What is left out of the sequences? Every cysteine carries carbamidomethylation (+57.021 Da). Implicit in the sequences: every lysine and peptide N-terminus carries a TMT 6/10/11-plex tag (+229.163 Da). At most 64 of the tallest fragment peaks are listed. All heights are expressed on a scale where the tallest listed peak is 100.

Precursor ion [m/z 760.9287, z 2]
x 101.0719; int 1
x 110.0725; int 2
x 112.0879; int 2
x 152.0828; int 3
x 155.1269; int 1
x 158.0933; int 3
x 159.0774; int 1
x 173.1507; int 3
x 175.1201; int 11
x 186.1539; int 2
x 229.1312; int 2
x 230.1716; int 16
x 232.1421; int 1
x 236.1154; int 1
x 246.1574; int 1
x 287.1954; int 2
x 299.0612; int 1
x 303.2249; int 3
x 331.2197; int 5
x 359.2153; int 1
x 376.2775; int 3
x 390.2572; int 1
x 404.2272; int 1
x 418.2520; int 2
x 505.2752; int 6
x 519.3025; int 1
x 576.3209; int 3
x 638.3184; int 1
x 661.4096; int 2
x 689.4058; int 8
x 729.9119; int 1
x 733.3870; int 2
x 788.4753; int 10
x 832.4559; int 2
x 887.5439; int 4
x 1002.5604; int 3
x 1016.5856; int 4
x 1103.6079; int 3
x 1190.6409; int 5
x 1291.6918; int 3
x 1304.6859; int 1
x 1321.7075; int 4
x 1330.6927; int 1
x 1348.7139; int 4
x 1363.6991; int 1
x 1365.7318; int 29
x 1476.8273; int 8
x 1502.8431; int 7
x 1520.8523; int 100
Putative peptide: TSTGLVVETGTAR
Estimated probability: 0.99
Formula: C61[13C]4H114N17[15N]O23
Explained intensity: 70%
Cleavages seen: 11 of 12
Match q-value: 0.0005
Neutral mass: 1519.843 Da
Order taken from the database: G10-T11
Peaks accounted for:
- 175.1201: y_1
- 246.1574: y_2
- 404.2272: y_4
- 505.2752: y_5
- 733.3870: y_7
- 832.4559: y_8
- 1002.5604: y_10
- 1103.6079: y_11
- 1190.6409: y_12
- 331.2197: b_1
- 418.2520: b_2
- 519.3025: b_3
- 576.3209: b_4
- 689.4058: b_5
- 788.4753: b_6
- 887.5439: b_7
- 1016.5856: b_8
- 158.0933: y_1-17
- 229.1312: y_2-17
- 303.2249: a_1
- 390.2572: a_2
- 661.4096: a_5
- 1520.8523: p
- 112.0879: imm(R-17)
- 230.1716: whole tag

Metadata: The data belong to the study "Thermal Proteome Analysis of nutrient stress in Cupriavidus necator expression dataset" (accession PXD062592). This one is from Cupriavidus necator H16. The sample: strain: H16; material: cells. Proteins were cut into peptides with trypsin. Recorded on Q Exactive. Fragment peaks have been charge-reduced to 1+ wherever their charge could be determined.